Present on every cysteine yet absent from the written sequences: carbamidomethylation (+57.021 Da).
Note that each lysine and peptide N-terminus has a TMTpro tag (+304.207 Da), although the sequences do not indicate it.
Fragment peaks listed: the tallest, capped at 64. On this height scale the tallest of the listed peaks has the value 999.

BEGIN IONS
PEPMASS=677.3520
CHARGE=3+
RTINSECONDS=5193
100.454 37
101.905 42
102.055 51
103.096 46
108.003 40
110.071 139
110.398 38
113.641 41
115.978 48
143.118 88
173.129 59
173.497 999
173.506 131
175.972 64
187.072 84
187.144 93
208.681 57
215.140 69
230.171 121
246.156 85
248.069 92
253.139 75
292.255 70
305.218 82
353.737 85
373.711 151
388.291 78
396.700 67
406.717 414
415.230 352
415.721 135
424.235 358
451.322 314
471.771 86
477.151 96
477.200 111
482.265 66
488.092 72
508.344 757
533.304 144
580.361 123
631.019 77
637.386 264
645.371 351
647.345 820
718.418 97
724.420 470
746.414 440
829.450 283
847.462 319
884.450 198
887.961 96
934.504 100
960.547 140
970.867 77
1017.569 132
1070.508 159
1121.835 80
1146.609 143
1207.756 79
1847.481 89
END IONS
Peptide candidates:
- GGGGNVTLGECSEGK 99%
Calculated mass: 2029.0395 Da; Bonds covered: 11 of 14; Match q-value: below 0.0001; Organism: Mus musculus; Measured neutral mass: 2029.034 Da
Assigned peaks:
* 451.322 = y1+ +K
* 508.344 = y2+ +G
* 637.386 = y3+ +E
* 724.420 = y4+ +S
* 884.450 = y5+ +C
* 1070.508 = y7+ +GE
* 533.304 = b4+
* 647.345 = b5+ +N
* 746.414 = b6+ +V
* 847.462 = b7+ +T
* 960.547 = b8+ +L
* 1017.569 = b9+ +G
* 1146.609 = b10+ +E
* 829.450 = b7-H2O+
* 718.418 = a6+
* 187.072 = internal-GE
* 187.144 = internal-TL-CO
* 215.140 = internal-TL
* 248.069 = internal-CS
* 102.055 = imm E

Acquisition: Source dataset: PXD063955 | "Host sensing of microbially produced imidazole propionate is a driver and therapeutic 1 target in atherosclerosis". The sample material stems from Mus musculus. Proteins were cut into peptides with trypsin. Acquired on Orbitrap Fusion with HCD.